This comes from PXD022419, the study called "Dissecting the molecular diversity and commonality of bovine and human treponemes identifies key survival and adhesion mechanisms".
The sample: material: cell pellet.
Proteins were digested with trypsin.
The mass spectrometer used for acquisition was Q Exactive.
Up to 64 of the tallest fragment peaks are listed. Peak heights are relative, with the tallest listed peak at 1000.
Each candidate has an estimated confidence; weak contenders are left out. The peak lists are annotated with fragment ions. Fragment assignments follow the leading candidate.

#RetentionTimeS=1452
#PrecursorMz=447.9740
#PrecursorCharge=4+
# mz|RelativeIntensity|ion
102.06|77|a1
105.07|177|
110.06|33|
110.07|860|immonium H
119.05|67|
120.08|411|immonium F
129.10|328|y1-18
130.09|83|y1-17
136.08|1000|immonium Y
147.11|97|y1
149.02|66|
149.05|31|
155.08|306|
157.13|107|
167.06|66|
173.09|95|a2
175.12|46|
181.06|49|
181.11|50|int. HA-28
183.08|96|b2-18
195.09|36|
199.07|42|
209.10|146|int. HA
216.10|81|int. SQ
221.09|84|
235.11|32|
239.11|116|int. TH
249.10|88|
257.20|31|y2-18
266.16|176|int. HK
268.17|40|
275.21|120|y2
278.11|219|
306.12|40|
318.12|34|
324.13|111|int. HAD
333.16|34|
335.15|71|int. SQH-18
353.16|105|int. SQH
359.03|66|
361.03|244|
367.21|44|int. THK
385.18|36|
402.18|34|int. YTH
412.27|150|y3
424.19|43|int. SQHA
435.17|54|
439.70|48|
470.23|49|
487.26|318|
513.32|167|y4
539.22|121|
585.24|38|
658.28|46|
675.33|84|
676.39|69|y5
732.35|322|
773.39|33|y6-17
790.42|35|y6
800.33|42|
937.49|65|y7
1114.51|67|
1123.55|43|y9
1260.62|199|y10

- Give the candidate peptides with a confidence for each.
  EAISQHADFNYTHKK
Certainty: confident
Probably mixed in: YGGMPNTR/2 at m/z 448.21, with y1 175.12, b2 221.09, b3 278.11, y4 487.26, y6 675.33, y7 732.35